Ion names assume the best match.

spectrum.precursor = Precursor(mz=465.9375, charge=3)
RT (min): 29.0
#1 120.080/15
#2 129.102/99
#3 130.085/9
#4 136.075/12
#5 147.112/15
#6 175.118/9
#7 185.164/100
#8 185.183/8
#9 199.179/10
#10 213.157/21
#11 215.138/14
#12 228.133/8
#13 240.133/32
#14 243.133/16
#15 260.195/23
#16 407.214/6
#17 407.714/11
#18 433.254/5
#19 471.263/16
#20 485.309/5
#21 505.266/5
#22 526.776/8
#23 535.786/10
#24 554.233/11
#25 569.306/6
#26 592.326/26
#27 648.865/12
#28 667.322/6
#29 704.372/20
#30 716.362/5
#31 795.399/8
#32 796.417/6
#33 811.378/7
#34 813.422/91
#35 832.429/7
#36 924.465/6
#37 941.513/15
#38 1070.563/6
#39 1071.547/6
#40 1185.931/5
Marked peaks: 185.16 -> a2 | 129.10 -> y1-H2O | 813.42 -> y7 | 592.33 -> y10^2+ | 260.20 -> y2 | 213.16 -> b2 | 243.13 -> int. IE | 471.26 -> y8^2+ | 147.11 -> y1 | 941.51 -> y8 | 120.08 -> imm. F | 215.14 -> int. IE-CO | 648.87 -> y11^2+ | 554.23 -> int. PFGHD | 535.79 -> y9^2+ | 130.09 -> y1-NH3 | 795.40 -> y7-H2O | 526.78 -> y9-H2O^2+ | 569.31 -> y5 | 1070.56 -> y9 | 667.32 -> int. PFGHDL | 407.21 -> y7^2+ | 716.36 -> y6
Possible sequences:
#1 VIIEKPFGHDLK (99%)
Mods: none
Calculated mass: 1394.7922 Da
Intensity explained: 77%
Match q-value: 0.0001
Source protein: Glucose-6-phosphate 1-dehydrogenase (gspd-1, Q27464)
Organism: Caenorhabditis elegans
Precursor neutral mass: 1394.791 Da
Order not fixed by the main ion series: G8-D10

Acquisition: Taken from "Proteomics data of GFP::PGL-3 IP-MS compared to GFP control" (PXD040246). The specimen is from Caenorhabditis elegans. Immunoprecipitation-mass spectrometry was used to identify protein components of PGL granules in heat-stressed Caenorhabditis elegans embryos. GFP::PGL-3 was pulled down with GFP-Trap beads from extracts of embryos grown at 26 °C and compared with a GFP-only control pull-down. Recorded for this sample: material: embryos; treatment: heat stress (26 °C); extract: GFP-Trap immunoprecipitation. Digestion of the proteins employed trypsin. Acquisition: HCD on Orbitrap Exploris 480.